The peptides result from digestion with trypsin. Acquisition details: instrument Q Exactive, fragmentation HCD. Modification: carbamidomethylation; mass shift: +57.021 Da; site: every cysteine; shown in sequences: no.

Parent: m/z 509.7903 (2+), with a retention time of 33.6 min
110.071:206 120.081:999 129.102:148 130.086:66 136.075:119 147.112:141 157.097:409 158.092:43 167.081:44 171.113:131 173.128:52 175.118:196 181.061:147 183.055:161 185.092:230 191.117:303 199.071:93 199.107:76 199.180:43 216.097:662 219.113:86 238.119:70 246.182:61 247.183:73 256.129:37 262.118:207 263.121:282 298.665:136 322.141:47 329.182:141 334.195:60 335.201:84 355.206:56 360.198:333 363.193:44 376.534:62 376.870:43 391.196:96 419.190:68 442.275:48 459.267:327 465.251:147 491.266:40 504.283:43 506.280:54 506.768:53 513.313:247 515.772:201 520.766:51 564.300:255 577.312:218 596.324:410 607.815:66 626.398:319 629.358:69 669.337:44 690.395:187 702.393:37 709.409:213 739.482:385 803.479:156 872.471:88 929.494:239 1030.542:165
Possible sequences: {"SQLLAM[Oxidation]IAR": "high"}
Mods: oxidation on M6
Formula: C43H79N13O13S
Calculated monoisotopic mass: 1017.5641 Da
Mass error: +1.9 ppm
Explained intensity: 27%
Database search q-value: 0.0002
Observed mass: 1017.566 Da
Fragment ions:
110.071 206 ?
120.081 999 ?
129.102 148 ?
130.086 66 ?
136.075 119 ?
147.112 141 ?
157.097 409 ?
158.092 43 y1-NH3
167.081 44 ?
171.113 131 ?
173.128 52 ?
175.118 196 y1
181.061 147 ?
183.055 161 ?
185.092 230 ?
191.117 303 ?
199.071 93 b2-NH3
199.107 76 ?
199.180 43 ?
216.097 662 b2
219.113 86 ?
238.119 70 ?
246.182 61 ?
247.183 73 ?
256.129 37 ?
262.118 207 ?
263.121 282 ?
298.665 136 ?
322.141 47 ?
329.182 141 b3
334.195 60 ?
335.201 84 ?
355.206 56 ?
360.198 333 ?
363.193 44 ?
376.534 62 ?
376.870 43 ?
391.196 96 ?
419.190 68 ?
442.275 48 y4-CH4SO
459.267 327 ?
465.251 147 ?
491.266 40 ?
504.283 43 ?
506.280 54 y4
506.768 53 ?
513.313 247 y5-CH4SO
515.772 201 ?
520.766 51 ?
564.300 255 ?
577.312 218 y5
596.324 410 ?
607.815 66 ?
626.398 319 y6-CH4SO
629.358 69 ?
669.337 44 ?
690.395 187 y6
702.393 37 ?
709.409 213 ?
739.482 385 y7-CH4SO
803.479 156 y7
872.471 88 ?
929.494 239 ?
1030.542 165 ?